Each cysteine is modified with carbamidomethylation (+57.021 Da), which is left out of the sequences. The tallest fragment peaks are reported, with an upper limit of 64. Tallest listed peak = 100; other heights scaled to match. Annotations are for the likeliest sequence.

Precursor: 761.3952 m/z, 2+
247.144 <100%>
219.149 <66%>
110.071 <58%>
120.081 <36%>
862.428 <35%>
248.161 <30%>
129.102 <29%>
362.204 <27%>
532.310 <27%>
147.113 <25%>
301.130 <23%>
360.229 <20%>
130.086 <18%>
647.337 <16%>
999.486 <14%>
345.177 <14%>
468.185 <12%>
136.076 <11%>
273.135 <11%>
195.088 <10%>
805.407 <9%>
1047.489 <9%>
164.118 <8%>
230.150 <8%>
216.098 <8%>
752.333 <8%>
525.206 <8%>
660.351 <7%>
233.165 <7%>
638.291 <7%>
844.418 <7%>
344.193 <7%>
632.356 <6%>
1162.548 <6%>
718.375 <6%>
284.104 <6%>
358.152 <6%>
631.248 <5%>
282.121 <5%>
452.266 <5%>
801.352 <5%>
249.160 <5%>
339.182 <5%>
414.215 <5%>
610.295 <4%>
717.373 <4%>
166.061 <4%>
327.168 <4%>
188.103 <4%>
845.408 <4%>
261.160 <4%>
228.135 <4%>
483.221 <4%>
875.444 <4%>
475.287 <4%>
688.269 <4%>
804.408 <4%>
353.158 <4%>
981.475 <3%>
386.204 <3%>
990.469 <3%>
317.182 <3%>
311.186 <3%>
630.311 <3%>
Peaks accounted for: 147.113 -> y1; 248.161 -> y2; 362.204 -> y3; 475.287 -> y4; 532.310 -> y5; 647.337 -> y6; 718.375 -> y7; 805.407 -> y8; 862.428 -> y9; 999.486 -> y10; 1162.548 -> y11; 247.144 -> b2; 360.229 -> b3; 660.351 -> b5; 717.373 -> b6; 804.408 -> b7; 875.444 -> b8; 990.469 -> b9; 1047.489 -> b10; 129.102 -> y1-H2O; 130.086 -> y1-NH3; 230.150 -> y2-H2O; 344.193 -> y3-H2O; 345.177 -> y3-NH3; 630.311 -> y6-NH3; 844.418 -> y9-H2O; 845.408 -> y9-NH3; 981.475 -> y10-H2O; 219.149 -> a2; 632.356 -> a5; 188.103 -> int(NT-CO); 195.088 -> int(HG); 216.098 -> int(NT); 228.135 -> int(IN); 233.165 -> int(FI-CO); 261.160 -> int(FI); 273.135 -> int(YH-CO); 282.121 -> int(HGS); 301.130 -> int(YH); 353.158 -> int(HGSA); 358.152 -> int(YHG); 386.204 -> int(GINT); 414.215 -> int(IYH); 110.071 -> H immonium; 120.081 -> F immonium; 136.076 -> Y immonium
Proposed peptide: VFIYHGSAN[+0.9840]GINTK 0.99
Modifications: deamidation on N9; Elemental formula: C69H104N18O21; Error: +8.9 ppm; Backbone bonds with an ion: 12 of 13; Protein: Integrin alpha-6 (ITGA6, P23229); Precursor neutral mass: 1520.776 Da; Order not shown by the fragments: V1-F2

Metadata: The sample material stems from Homo sapiens. Sample conditions: clinical group: histologically normal; time: adult; material: platelets; extract: basic reversed-phase peptide fractionation; method: basic reversed-phase fractionation, LTQ Orbitrap Velos; fraction: 19. Protein cleavage by trypsin. For these spectra the fragmentation method was HCD.